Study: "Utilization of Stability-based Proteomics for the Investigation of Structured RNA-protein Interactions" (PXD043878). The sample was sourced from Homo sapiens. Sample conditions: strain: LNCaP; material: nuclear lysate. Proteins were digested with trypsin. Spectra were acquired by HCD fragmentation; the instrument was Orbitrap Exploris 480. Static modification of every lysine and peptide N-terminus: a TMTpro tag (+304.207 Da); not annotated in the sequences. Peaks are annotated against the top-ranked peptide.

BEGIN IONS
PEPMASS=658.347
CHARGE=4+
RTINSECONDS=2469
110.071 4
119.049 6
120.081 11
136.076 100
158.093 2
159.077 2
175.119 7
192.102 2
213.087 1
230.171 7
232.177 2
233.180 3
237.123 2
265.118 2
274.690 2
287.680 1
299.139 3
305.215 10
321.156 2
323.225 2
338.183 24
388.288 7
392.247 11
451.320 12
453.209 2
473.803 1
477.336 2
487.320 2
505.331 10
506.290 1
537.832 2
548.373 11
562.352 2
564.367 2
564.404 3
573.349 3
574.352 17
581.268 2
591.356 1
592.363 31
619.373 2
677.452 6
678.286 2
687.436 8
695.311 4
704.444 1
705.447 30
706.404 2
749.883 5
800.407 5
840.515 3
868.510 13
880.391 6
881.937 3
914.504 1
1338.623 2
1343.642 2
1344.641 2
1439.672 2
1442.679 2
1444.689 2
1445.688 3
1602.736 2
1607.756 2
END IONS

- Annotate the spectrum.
  m/z 175.119: y1
m/z 338.183: y2
m/z 453.209: y3
m/z 581.268: y4
m/z 695.311: y5
m/z 880.391: y7
m/z 749.883: y10++
m/z 800.407: y11++
m/z 881.937: y12++
m/z 392.247: b1
m/z 505.331: b2
m/z 592.363: b3
m/z 705.447: b4
m/z 868.510: b5
m/z 158.093: y1-NH3
m/z 321.156: y2-NH3
m/z 678.286: y5-NH3
m/z 487.320: b2-H2O
m/z 574.352: b3-H2O
m/z 687.436: b4-H2O
m/z 477.336: a2
m/z 564.367: a3
m/z 677.452: a4
m/z 840.515: a5
m/z 159.077: internal TG
m/z 237.123: internal YT-CO
m/z 265.118: internal YT
m/z 562.352: internal EK
m/z 619.373: internal GEK
m/z 136.076: Imm-Y
m/z 305.215: whole tag

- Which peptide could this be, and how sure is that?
  SISLYYTGEKGQNQDYR
Posterior probability: 99%

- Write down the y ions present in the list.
  y1, y2, y3, y4, y5, y7, y10, y11 and y12.